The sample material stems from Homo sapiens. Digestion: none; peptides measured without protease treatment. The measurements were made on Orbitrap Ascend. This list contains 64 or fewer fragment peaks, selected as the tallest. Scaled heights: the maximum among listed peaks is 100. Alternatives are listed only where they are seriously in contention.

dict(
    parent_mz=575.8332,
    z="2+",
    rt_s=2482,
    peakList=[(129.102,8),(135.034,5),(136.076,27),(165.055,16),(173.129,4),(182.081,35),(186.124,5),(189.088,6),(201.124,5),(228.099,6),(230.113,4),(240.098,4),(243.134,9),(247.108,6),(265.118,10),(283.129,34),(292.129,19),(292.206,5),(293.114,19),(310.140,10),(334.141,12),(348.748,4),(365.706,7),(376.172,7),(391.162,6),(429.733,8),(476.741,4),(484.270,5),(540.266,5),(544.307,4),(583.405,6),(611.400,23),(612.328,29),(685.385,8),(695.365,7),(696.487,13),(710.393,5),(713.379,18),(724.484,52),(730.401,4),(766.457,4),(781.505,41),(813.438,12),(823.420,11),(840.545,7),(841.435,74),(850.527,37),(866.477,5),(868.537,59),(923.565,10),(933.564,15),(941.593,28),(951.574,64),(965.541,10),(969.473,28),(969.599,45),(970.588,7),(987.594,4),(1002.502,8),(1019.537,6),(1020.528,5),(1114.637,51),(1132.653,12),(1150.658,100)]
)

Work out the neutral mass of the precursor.
Mass (neutral) 1149.652 Da, computed as (m/z − 1.00728) × 2.

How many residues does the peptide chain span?
11 residues long.

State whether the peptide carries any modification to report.
No modification to report.

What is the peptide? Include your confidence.
GKVRAVIGSTY
ID confidence: 0.99
Could also be: nothing close

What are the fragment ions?
Imm-Y = 136.076; y_1 = 182.081; b_2 = 186.124; int(ST) = 189.088; y_2-18 = 265.118; y_2 = 283.129; y_5 = 540.266; a_6 = 583.405; b_6 = 611.400; a_7 = 696.487; b_7 = 724.484; b_8 = 781.505; a_9 = 840.545; b_9-18 = 850.527; y_8 = 866.477; b_9 = 868.537; b_10-18 = 951.574; y_9 = 965.541; precursor = 1150.658

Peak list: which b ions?
b2, b6, b7, b8 and b9.

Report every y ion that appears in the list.
y1, y2, y5, y8 and y9.

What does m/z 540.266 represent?
Ion y_5 is the peak at m/z 540.266: the last 5 residues (IGSTY), charge 1+.

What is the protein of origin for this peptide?
Major vault protein (MVP, Q14764), residues 396 to 406.